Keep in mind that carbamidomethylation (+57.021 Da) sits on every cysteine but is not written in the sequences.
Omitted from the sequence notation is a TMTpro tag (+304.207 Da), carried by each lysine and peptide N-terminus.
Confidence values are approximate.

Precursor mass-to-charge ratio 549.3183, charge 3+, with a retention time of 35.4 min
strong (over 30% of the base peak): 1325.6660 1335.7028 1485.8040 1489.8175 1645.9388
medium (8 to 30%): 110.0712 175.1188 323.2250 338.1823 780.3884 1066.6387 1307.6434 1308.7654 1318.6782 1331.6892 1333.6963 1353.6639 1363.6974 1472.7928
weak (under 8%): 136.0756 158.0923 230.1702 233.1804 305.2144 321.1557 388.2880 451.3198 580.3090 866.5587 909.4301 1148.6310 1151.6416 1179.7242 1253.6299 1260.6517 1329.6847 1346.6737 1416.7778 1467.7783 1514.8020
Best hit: KEAEIEYR (99%)
Elemental formula: C61[13C]14H122N14[15N]4O22
Intensity explained: 29%
Bond coverage: 6 of 7
From protein: Proton-coupled zinc antiporter SLC30A9, mitochondrial (Slc30a9, A0A8I5ZUD8)
Position in protein: 194-201
Taxon: Rattus norvegicus
Order taken from the database: A3-E4
Marked peaks: {"1645.9388": "precursor", "338.1823": "y2", "1308.7654": "b6", "1066.6387": "b4", "175.1188": "y1", "780.3884": "y6", "580.3090": "y4", "305.2144": "cleaved tag", "136.0756": "imm. Y", "1179.7242": "b5", "909.4301": "y7", "158.0923": "y1-NH3", "321.1557": "y2-NH3", "866.5587": "b2"}

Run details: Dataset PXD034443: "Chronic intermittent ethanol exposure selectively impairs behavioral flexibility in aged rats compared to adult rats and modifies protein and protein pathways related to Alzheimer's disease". Biological source: Rattus norvegicus. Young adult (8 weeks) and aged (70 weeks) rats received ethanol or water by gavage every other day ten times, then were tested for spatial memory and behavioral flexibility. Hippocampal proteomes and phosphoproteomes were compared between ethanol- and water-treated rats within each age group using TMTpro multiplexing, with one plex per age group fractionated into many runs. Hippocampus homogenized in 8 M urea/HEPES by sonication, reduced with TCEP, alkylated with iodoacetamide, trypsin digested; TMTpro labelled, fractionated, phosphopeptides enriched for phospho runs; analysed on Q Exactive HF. Digestion: trypsin. Source instrument: Q Exactive HF.